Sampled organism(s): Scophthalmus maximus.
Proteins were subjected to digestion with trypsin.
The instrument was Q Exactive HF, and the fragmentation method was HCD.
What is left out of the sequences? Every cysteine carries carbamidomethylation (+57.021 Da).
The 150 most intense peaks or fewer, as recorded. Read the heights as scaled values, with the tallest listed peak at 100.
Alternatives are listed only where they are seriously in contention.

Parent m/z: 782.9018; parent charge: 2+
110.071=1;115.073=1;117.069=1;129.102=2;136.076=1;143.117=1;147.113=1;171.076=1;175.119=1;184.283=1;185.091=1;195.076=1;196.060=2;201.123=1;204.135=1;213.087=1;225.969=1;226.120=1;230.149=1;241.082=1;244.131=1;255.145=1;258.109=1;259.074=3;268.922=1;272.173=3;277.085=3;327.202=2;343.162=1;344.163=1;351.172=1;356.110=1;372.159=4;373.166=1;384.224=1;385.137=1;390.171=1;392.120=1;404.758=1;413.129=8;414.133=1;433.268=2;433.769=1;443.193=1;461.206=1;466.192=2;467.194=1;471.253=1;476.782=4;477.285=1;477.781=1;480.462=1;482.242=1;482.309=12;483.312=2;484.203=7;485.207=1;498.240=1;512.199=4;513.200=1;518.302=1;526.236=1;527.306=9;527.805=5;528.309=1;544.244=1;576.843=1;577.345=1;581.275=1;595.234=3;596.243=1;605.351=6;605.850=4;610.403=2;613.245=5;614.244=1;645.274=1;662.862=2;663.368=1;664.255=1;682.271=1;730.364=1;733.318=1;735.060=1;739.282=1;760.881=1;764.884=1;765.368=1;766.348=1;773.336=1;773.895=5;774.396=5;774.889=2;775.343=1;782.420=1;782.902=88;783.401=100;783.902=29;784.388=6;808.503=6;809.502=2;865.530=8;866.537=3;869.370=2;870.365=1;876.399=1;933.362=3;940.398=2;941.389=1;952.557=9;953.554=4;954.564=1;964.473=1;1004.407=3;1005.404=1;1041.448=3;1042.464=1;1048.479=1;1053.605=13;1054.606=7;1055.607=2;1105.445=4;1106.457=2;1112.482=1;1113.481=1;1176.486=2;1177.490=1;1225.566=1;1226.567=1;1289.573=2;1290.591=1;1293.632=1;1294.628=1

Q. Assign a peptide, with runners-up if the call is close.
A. (-17.03)-QEDGVTSGPTKPLPR
Chance of being right: 0.99

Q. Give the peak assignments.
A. 175.119 [y1] | 201.123 [internal VT] | 213.087 [a2] | 230.149 [internal TK] | 241.082 [b2] | 255.145 [y2-NH3] | 272.173 [y2] | 327.202 [internal PTK] | 343.162 [internal TSGP] | 356.110 [b3] | 384.224 [internal GPTK] | 385.137 [a4] | 404.758 [y7++] | 413.129 [b4] | 414.133 [b4 isotope] | 433.268 [y8++] | 433.769 [y8++ isotope] | 476.782 [y9++] | 477.285 [y9++ isotope] | 482.309 [y4] | 483.312 [y4 isotope] | 484.203 [a5] | 485.207 [a5 isotope] | 512.199 [b5] | 513.200 [b5 isotope] | 518.302 [y10-H2O++] | 527.306 [y10++] | 527.805 [y10++ isotope] | 528.309 [y10++ 2nd isotope] | 576.843 [y11++] | 577.345 [y11++ isotope] | 595.234 [b6-H2O] | 605.351 [y12++] | 605.850 [y12++ isotope] | 610.403 [y5] | 613.245 [b6] | 614.244 [b6 isotope] | 662.862 [y13++] | 663.368 [y13++ isotope] | 682.271 [b7-H2O] | 739.282 [b8-H2O] | 773.895 [precursor-H2O++] | 774.396 [precursor-H2O++ isotope] | 782.902 [precursor++] | 783.401 [precursor++ isotope] | 783.902 [precursor++ 2nd isotope] | 808.503 [y7] | 809.502 [y7 isotope] | 865.530 [y8] | 866.537 [y8 isotope] | 952.557 [y9] | 953.554 [y9 isotope] | 954.564 [y9 2nd isotope] | 1053.605 [y10] | 1054.606 [y10 isotope] | 1055.607 [y10 2nd isotope] | 1293.632 [b13] | 1294.628 [b13 isotope]

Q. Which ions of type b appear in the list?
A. b2, b3, b4, b5, b6 and b13.